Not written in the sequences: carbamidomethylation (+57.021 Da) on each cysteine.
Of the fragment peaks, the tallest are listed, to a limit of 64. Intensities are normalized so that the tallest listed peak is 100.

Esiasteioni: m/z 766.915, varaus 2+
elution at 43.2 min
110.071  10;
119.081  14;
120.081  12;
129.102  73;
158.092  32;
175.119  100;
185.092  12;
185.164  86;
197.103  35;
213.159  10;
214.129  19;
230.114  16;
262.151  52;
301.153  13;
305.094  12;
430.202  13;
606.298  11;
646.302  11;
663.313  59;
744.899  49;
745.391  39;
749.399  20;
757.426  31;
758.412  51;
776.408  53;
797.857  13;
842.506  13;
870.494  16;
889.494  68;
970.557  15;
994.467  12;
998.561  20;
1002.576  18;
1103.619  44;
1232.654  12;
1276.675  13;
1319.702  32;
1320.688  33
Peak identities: y1+ 175.119, y5+ 606.298, y6+ 663.313, y7+ 776.408, y8+ 889.494, y9+ 1002.576, y10+ 1103.619, y11+ 1232.654, y12+ 1319.702, b2+ 214.129, b4+ 430.202, b7+ 757.426, b8+ 870.494, b10+ 998.561, y1-NH3+ 158.092, y6-NH3+ 646.302, b2-NH3+ 197.103, a8+ 842.506, prec-NH3++ 758.412, int QT 230.114
First choice: GRSETLLLGAQTMR [secure]
PTMs: none
Share of listed intensity explained: 57%
Bond coverage: 10 of 13
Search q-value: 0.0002

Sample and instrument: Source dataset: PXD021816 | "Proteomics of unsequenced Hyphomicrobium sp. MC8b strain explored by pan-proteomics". Organism: Hyphomicrobium sp. MC8b. The sample: strain: MC8b; material: cells; medium: mineral minimal medium; time: exponential phase; genome: PRJEB40967. The digest was prepared with trypsin. Instrument: Q Exactive HF.